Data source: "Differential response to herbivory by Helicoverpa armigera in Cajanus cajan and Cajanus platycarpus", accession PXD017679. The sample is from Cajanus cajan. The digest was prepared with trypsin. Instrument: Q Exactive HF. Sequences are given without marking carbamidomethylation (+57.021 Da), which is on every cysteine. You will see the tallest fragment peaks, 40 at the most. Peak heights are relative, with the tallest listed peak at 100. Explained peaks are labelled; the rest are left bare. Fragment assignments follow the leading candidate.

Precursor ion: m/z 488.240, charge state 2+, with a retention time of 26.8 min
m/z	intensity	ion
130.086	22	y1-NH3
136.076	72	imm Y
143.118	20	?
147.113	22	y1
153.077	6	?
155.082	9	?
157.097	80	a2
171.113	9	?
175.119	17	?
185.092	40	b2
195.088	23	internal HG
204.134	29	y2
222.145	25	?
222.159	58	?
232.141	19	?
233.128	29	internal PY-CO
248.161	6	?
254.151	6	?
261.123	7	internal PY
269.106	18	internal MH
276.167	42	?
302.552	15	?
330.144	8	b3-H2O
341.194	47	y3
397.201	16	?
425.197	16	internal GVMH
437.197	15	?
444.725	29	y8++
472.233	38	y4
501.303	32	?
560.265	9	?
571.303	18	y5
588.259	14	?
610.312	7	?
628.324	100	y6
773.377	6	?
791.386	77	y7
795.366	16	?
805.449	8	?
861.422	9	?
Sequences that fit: {"SPYGVMHGK": "99%"}
Elemental formula: C43H66N12O12S; Calculated monoisotopic mass: 974.4644 Da; Matched intensity: 65%; Backbone bonds with an ion: 8 of 8; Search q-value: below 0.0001; Species: Cajanus cajan; Observed mass: 974.465 Da